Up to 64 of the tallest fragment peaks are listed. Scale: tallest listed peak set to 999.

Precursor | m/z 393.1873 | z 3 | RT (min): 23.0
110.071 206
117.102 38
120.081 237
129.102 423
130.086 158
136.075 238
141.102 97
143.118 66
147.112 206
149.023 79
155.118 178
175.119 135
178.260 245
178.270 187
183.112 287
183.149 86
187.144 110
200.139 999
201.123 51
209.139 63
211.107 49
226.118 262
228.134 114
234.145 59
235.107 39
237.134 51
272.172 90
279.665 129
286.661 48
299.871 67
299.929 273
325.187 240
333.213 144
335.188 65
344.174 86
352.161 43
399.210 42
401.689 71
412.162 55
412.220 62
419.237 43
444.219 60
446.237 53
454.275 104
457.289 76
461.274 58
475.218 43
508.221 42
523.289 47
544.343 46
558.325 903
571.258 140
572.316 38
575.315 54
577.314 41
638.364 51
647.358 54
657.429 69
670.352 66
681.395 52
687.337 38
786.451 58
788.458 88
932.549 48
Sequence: EVFDN[Deamidated]DGKPR
Confidence: good
Molecular formula: C50H76N14O19 | Theoretical neutral mass: 1176.5411 Da | Mass error: -0.9 ppm | Share of listed intensity explained: 12% | Bonds covered: 7 of 9 | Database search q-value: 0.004 | Observed mass: 1176.540 Da | Stretches of unproven order: E1-V2, G7-K8
Peaks accounted for:
- 120.081: immonium F
- 175.119: y1
- 201.123: a2
- 211.107: b2-H2O
- 272.172: y2
- 286.661: y5²⁺
- 344.174: y6²⁺
- 401.689: y7²⁺
- 457.289: y4
- 475.218: y8²⁺
- 572.316: y5
- 687.337: y6

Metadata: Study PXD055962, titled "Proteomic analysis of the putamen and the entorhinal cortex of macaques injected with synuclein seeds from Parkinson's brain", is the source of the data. Baboons were injected in the striatum with small or large alpha-synuclein proteopathic seeds purified from Parkinson's disease brains to study prion-like spreading in primates. Proteomics of the putamen (local) and entorhinal cortex (distant) was performed to assess temporal and spatial responses to seed injection. Conditions of this sample: organism: Papio (baboon). The digestion used trypsin. Spectra from Orbitrap Fusion Lumos, fragmentation method HCD.